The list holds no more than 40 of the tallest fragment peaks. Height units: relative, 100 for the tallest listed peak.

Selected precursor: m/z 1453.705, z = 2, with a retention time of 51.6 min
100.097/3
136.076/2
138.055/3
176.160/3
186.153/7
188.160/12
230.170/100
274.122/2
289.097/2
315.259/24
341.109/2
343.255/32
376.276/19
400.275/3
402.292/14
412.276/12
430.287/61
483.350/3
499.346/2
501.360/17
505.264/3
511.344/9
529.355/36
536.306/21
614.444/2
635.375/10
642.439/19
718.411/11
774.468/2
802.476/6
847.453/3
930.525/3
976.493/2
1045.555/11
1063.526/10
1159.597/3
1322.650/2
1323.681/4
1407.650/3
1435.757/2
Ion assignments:
ion	m/z
y1	376.276
y2	536.306
y3	635.375
b1	343.255
b2	430.287
b3	529.355
b4	642.439
b5	802.476
b6	930.525
b7	1045.555
b8	1159.597
b9	1322.650
b10	1435.757
y4-CH4SO	718.411
y5-CH4SO	847.453
y6-CH4SO	976.493
y7-CH4SO	1063.526
b2-H2O	412.276
b3-H2O	511.344
a1	315.259
a2	402.292
a3	501.360
a4	614.444
internal LC[Carbamidomethyl]	274.122
internal C[Carbamidomethyl]Q	289.097
Y immonium	136.076
cleaved tag	230.170
Proposed peptides:
- [TMT6plex]-LSVLC[Carbamidomethyl]QDNYLTQDSEEM[Oxidation]VC[Carbamidomethyl]K[TMT6plex] (prob. 0.99)
Mods: a TMT 6/10/11-plex tag on the N-terminus, carbamidomethylation on C5, oxidation on M17, carbamidomethylation on C19 and a TMT 6/10/11-plex tag on K20
Chemical formula: C116[13C]8H202N28[15N]2O43S3
Calculated mass: 2905.3913 Da
Matched intensity: 90%
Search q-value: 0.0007
Protein match: Complement factor H (Cfh, P06909)
Protein's organism: Mus musculus
Neutral mass: 2905.395 Da

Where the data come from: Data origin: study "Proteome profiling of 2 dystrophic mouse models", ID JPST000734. The analysed material came from Mus musculus. Sample details: strain: C57BL/6 background; material: tibialis anterior muscle; health: mixed: healthy and Duchenne muscular dystrophy models; time: 80 weeks of age; multiplexed genotypes: wild type, mdx, mdx52 (3 mice each); fraction: IEF fraction 14. Cleavage enzyme: trypsin. How were the spectra acquired? On Q Exactive, using HCD.